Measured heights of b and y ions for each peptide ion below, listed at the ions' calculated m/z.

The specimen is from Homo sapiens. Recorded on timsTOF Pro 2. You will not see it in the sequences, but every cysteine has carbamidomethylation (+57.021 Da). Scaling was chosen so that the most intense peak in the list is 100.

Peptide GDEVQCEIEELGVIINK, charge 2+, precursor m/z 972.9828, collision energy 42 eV
BEGIN PEAKS
261.156:45 (y2),
374.240:49 (y3),
487.324:82 (y4),
529.225:86 (b5),
643.414:57 (y6),
756.498:100 (y7),
1014.583:57 (y9)
END PEAKS

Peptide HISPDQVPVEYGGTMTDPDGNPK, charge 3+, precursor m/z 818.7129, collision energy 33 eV
BEGIN PEAKS
244.166:36 (y2),
314.158:34 (y6^2+),
338.182:13 (b3),
339.664:34 (b6^2+),
389.198:31 (b7^2+),
415.230:29 (y4),
437.725:42 (b8^2+),
487.259:6 (b9^2+),
487.716:17 (y9^2+),
550.262:17 (b5),
551.780:15 (b10^2+),
566.751:22 (y11^2+),
595.261:17 (y12^2+),
627.310:5 (y6),
633.312:36 (b11^2+),
661.822:34 (b12^2+),
676.793:29 (y13^2+),
678.321:14 (b6),
690.333:26 (b13^2+),
740.857:31 (b14^2+),
741.314:16 (y14^2+),
742.337:30 (y7),
777.389:100 (b7),
839.375:20 (y16^2+),
843.384:48 (y8),
856.901:15 (b16^2+),
914.415:7 (b17^2+),
973.510:5 (b9),
974.425:7 (y9),
1048.965:11 (b20^2+),
1075.472:11 (y10),
1102.553:5 (b10),
1132.494:18 (y11),
1189.515:6 (y12)
END PEAKS

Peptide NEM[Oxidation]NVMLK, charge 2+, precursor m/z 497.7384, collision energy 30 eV
BEGIN PEAKS
244.093:52 (b2),
260.197:58 (y2),
391.128:12 (b3),
391.237:100 (y3),
490.306:54 (y4),
505.171:42 (b4),
604.240:49 (b5),
604.349:94 (y5),
735.280:65 (b6),
751.384:53 (y6),
880.427:24 (y7)
END PEAKS